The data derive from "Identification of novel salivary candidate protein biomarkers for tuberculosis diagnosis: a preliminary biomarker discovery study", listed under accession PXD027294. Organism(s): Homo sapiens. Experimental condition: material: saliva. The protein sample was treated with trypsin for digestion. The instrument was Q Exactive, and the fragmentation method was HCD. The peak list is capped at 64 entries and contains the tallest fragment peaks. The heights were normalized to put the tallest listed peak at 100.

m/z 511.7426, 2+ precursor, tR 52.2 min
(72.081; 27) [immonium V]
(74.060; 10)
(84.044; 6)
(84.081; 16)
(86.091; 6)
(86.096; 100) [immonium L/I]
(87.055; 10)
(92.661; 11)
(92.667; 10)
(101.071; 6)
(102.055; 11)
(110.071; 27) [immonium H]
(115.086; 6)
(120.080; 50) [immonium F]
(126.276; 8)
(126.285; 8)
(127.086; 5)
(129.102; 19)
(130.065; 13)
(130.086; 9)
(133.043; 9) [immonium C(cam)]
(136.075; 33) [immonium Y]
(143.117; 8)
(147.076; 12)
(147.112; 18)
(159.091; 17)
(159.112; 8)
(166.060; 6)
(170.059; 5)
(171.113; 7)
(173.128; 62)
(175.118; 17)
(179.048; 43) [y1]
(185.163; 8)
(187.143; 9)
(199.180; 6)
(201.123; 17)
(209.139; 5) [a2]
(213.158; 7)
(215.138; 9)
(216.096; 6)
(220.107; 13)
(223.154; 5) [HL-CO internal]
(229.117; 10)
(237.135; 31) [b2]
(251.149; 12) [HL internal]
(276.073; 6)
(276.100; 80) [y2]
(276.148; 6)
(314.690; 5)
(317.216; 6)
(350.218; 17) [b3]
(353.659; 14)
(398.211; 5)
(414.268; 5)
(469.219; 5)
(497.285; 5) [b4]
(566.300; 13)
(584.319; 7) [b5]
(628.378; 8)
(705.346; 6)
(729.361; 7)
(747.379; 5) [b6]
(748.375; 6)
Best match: VHLFSYPC[+57.0215] (secure)
Modifications: carbamidomethylation on C8
Elemental formula: C48H67N11O12S
Theoretical neutral mass: 1021.4691 Da
Precursor error: +1.5 ppm
Explained intensity: 48%
Backbone bonds with an ion: 6 of 7
Measured neutral mass: 1021.471 Da
Termini: one end was not made by the enzyme
Residues whose order the peaks leave open: V1-H2